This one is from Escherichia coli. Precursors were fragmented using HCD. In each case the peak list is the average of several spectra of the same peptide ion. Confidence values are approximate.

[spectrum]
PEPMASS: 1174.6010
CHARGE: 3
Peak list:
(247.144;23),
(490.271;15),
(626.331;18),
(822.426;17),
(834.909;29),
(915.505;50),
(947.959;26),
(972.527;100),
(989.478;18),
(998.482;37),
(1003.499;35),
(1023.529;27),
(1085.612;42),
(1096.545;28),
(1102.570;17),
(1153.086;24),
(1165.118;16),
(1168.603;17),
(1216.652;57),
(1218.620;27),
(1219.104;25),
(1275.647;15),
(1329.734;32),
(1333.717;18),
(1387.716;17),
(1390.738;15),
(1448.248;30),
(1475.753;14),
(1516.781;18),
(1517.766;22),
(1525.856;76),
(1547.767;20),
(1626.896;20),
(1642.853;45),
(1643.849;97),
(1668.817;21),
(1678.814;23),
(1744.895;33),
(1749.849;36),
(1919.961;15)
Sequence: VFIEHN[+0.9840]DN[+0.9840]FRLPANPETPVIMIGPGTGIAPFR
Certainty: 50%
Alternatives: VFIEHN[+0.9840]DNFRLPAN[+0.9840]PETPVIMIGPGTGIAPFR (30%)
Localization is not certain.
Protein's organism: Escherichia coli
Fragment assignments under the best match: 247.144 is b2 | 626.331 is b5 | 915.505 is y9 | 972.527 is y10 | 1085.612 is y11 | 1168.603 is precursor-H2O^3+ | 1216.652 is y12 | 1219.104 is b21^2+ | 1275.647 is b22^2+ | 1329.734 is y13 | 1333.717 is y25^2+ | 1525.856 is y15 | 1626.896 is y16